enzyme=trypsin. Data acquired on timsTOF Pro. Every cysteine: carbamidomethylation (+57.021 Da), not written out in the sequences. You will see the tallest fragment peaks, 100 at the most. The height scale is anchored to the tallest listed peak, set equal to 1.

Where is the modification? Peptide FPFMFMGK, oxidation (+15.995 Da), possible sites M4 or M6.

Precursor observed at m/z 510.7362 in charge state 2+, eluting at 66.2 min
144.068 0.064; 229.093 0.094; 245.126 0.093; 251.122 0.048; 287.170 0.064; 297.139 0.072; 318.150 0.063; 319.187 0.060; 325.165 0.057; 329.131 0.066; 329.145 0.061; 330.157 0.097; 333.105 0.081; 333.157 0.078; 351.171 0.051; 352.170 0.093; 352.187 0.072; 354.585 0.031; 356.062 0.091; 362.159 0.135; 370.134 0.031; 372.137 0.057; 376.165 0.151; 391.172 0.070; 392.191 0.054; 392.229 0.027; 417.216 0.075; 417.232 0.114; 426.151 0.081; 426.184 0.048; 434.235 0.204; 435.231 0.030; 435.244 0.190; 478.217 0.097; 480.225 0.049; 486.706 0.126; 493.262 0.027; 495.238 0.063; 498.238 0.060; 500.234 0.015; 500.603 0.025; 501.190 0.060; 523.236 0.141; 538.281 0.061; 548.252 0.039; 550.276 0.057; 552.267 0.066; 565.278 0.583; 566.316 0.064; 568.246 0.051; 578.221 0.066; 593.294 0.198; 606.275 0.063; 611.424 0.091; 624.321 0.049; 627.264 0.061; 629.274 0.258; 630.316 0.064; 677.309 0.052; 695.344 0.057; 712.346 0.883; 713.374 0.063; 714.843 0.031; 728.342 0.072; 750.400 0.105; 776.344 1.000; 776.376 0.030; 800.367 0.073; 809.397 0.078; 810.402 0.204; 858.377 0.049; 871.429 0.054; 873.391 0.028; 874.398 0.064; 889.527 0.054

Agreement with y3 at 351.171, y4 at 498.238 and b4 at 523.236 is found for M6 but not for M4. The site is M6: FPFMFM(ox)GK.

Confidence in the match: confident
What each peak is: 245.126 = b2, 287.170 = y3-CH4SO, 333.157 = y3-H2O, 351.171 = y3, 376.165 = internal-PFM, 392.191 = b3, 426.151 = internal-MFM(ox), 426.184 = internal-FMF, 434.235 = y4-CH4SO, 480.225 = y4-H2O, 495.238 = a4, 498.238 = y4, 523.236 = b4, 565.278 = y5-CH4SO, 629.274 = y5, 712.346 = y6-CH4SO, 776.344 = y6, 809.397 = y7-CH4SO, 873.391 = y7